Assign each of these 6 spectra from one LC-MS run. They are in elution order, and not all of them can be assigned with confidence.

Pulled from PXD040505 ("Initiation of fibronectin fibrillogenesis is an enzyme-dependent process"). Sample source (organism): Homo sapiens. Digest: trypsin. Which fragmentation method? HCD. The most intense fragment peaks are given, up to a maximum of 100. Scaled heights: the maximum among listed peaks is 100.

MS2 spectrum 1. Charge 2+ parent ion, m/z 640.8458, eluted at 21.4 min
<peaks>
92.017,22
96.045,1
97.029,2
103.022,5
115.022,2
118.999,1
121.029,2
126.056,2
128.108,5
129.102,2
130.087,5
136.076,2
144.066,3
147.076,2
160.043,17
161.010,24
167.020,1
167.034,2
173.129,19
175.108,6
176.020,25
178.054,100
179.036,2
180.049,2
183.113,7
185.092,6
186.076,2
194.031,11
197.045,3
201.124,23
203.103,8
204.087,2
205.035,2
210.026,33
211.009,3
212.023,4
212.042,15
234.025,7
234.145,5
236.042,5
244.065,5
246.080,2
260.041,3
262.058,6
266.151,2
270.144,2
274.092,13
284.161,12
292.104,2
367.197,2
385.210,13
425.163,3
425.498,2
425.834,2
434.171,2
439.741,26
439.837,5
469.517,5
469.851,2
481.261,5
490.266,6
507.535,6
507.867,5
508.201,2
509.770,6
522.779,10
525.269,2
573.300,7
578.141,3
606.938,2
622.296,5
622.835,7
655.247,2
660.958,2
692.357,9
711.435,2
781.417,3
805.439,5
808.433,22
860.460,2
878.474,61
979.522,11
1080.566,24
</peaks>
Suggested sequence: not identified

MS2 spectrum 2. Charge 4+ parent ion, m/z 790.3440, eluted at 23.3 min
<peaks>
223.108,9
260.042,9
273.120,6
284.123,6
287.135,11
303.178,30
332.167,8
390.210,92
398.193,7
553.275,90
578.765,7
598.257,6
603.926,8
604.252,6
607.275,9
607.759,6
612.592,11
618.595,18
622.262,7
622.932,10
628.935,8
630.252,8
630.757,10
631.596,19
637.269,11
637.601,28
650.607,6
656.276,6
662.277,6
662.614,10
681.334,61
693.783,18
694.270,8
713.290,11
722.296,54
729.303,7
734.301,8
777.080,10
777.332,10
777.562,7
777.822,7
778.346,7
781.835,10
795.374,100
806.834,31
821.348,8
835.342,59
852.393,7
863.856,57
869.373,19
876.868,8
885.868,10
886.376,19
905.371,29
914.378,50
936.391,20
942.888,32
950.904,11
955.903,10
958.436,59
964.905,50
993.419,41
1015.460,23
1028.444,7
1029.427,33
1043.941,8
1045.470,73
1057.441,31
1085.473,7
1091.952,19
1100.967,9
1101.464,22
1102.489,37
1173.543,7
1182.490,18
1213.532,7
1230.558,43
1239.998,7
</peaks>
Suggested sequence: C(cam)DNC(cam)RRPGGE(cam)PSPEGTTGQSYNQYSQR
Chance of being right: 25%
Next best: C(cam)D(cam)NC(cam)RRPGGEPSPEGTTGQSYNQYSQR (20%); (cam)-C(cam)DNC(cam)RRPGGEPSPEGTTGQSYNQYSQR (10%)
These differ only in where the modification sits.
Interpreted peaks, assuming the first:
| m/z | ion |
|---|---|
| 273.120 | internal GQS |
| 284.123 | internal E(cam)P |
| 287.135 | internal TGQ |
| 303.178 | y2 |
| 332.167 | y5-H2O 2+ |
| 390.210 | y3 |
| 398.193 | y6 2+ |
| 553.275 | y4 |
| 578.765 | y9-NH3 2+ |
| 607.275 | y10-NH3 2+ |
| 630.252 | b10 2+ |
| 630.757 | b10 2+ 13C |
| 662.614 | b18 3+ |
| 681.334 | y5 |
| 713.290 | b12-H2O 2+ |
| 722.296 | b12 2+ |
| 734.301 | b20 3+ |
| 778.346 | y6-NH3 |
| 795.374 | y6 |
| 835.342 | b14 2+ |
| 863.856 | b15 2+ |
| 869.373 | b23 3+ |
| 905.371 | b16-H2O 2+ |
| 914.378 | b16 2+ |
| 955.903 | b17-H2O 2+ |
| 958.436 | y7 |
| 964.905 | b17 2+ |
| 993.419 | b18 2+ |
| 1028.444 | y8-NH3 |
| 1045.470 | y8 |
| 1057.441 | b19 2+ |
| 1091.952 | b20-H2O 2+ |
| 1100.967 | b20 2+ |
| 1101.464 | b20 2+ 13C |
| 1173.543 | y9 |
| 1182.490 | b21 2+ |
| 1213.532 | y10-NH3 |
| 1230.558 | y10 |

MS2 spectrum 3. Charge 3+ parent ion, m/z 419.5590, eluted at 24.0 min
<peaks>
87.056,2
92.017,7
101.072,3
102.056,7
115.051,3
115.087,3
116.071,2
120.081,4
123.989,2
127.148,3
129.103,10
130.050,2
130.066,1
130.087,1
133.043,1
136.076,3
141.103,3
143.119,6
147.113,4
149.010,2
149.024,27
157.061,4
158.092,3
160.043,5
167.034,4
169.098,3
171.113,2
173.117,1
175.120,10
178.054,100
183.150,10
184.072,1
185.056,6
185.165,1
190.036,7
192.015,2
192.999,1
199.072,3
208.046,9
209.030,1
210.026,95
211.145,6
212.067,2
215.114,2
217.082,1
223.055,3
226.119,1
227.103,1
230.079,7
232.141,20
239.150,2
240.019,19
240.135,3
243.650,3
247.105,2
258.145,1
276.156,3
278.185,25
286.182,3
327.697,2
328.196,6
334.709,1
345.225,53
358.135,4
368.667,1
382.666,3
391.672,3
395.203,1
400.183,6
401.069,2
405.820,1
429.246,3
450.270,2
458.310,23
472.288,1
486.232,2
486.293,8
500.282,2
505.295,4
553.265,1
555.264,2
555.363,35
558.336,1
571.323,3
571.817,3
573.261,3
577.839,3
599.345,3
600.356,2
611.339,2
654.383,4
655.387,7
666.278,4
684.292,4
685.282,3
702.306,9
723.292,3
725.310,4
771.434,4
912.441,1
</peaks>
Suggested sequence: N(deam)NQKSEPLIGR
Chance of being right: 55%
Next best: NN(deam)QKSEPLIGR (40%)
These differ only in where the modification sits.
Source protein: Fibronectin (FN1, P02751)
Protein positions: 2069-2079
Protein's organism: Homo sapiens
Interpreted peaks, assuming the first:
| m/z | ion |
|---|---|
| 87.056 | immonium N |
| 101.072 | immonium Q |
| 102.056 | immonium E |
| 158.092 | y1-NH3 |
| 173.117 | y3 2+ |
| 175.120 | y1 |
| 212.067 | b2-H2O |
| 215.114 | y2-NH3 |
| 230.079 | b2 |
| 232.141 | y2 |
| 278.185 | y5 2+ |
| 328.196 | y3-NH3 |
| 345.225 | y3 |
| 358.135 | b3 |
| 391.672 | b7-NH3 2+ |
| 400.183 | b7 2+ |
| 450.270 | y8 2+ |
| 458.310 | y4 |
| 486.232 | b4 |
| 505.295 | y9-H2O 2+ |
| 555.363 | y5 |
| 571.323 | y10 2+ |
| 573.261 | b5 |
| 684.292 | b6-H2O |
| 685.282 | b6-NH3 |
| 702.306 | b6 |
| 771.434 | y7 |
| 912.441 | b8 |

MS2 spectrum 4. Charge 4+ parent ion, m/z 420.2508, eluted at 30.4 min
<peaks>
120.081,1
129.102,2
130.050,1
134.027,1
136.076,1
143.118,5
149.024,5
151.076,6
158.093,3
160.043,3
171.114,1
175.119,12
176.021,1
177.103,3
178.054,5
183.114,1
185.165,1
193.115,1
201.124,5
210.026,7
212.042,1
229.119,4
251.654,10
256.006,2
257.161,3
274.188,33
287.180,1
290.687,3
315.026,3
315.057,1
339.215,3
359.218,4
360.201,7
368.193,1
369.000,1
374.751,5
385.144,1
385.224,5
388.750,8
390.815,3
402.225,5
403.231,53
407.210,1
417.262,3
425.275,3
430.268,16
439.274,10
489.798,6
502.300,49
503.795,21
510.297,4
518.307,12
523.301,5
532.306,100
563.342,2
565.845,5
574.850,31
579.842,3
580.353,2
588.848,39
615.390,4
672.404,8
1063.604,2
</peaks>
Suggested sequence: GRRPLPVTEGLVEVR
Chance of being right: 99%
Source protein: Lysyl oxidase homolog 3 (LOXL3, P58215)
Protein positions: 178-192
Protein's organism: Homo sapiens
Interpreted peaks:
| m/z | ion |
|---|---|
| 143.118 | internal GL-CO |
| 158.093 | y1-NH3 |
| 171.114 | internal GL |
| 175.119 | y1 |
| 183.114 | internal VT-H2O |
| 193.115 | y3-H2O 2+ |
| 201.124 | internal VT |
| 229.119 | internal VE |
| 251.654 | y4 2+ |
| 257.161 | y2-NH3 |
| 274.188 | y2 |
| 290.687 | b5 2+ |
| 339.215 | b6 2+ |
| 385.224 | y3-H2O |
| 388.750 | b7 2+ |
| 403.231 | y3 |
| 430.268 | b8-H2O 2+ |
| 439.274 | b8 2+ |
| 502.300 | y4 |
| 503.795 | b9 2+ |
| 523.301 | b10-H2O 2+ |
| 532.306 | b10 2+ |
| 563.342 | b5-NH3 |
| 579.842 | b11-H2O 2+ |
| 588.848 | b11 2+ |
| 615.390 | y5 |
| 672.404 | y6 |
| 1063.604 | b10 |

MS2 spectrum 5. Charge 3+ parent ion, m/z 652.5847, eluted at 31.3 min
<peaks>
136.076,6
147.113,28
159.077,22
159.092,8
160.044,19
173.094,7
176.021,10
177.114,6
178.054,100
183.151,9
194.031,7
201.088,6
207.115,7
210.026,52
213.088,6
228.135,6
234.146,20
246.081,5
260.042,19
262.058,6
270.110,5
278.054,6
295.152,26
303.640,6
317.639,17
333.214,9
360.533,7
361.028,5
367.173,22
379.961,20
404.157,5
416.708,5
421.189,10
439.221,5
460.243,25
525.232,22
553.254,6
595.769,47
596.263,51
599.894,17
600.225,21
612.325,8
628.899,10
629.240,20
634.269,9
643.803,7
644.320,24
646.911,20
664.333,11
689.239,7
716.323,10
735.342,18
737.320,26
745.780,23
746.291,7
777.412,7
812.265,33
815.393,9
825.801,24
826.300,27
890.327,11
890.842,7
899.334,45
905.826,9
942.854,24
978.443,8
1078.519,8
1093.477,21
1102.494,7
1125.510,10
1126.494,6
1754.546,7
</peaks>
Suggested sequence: ASFC(cam)LEDTEC(cam)QEDVSK plus a calcium ion in place of two protons (+37.947 Da), site not determined
Chance of being right: 90%
Source protein: Lysyl oxidase homolog 3 (LOXL3, P58215)
Protein positions: 635-650
Protein's organism: Homo sapiens
Interpreted peaks:
| m/z | ion |
|---|---|
| 147.113 | y1 |
| 159.077 | b2 |
| 234.146 | y2 |
| 333.214 | y3 |
| 421.189 | internal FC(cam)L |
| 599.894 | y14 3+ |
| 600.225 | y14 3+ 13C |
| 646.911 | precursor-NH3 3+ |
| 689.239 | y11 2+ |
| 825.801 | y13 2+ |
| 826.300 | y13 2+ 13C |
| 890.327 | y14-H2O 2+ |
| 899.334 | y14 2+ |
| 942.854 | y15 2+ |

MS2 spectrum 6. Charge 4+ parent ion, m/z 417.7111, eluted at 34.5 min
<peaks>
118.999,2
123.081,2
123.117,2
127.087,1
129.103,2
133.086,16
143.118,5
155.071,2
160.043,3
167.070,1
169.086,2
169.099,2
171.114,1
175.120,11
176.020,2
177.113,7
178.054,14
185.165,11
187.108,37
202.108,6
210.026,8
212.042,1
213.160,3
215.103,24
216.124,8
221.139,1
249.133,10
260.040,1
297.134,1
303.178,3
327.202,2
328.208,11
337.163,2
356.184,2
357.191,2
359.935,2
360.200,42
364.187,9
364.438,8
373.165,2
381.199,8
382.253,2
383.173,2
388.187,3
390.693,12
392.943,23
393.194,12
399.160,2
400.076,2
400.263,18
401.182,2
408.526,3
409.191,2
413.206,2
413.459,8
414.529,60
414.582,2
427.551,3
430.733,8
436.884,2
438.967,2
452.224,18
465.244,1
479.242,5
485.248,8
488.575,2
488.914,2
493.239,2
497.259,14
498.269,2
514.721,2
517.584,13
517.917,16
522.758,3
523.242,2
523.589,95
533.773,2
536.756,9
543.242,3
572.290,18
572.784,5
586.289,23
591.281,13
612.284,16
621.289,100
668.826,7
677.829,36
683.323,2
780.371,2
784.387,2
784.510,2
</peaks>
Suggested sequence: unassigned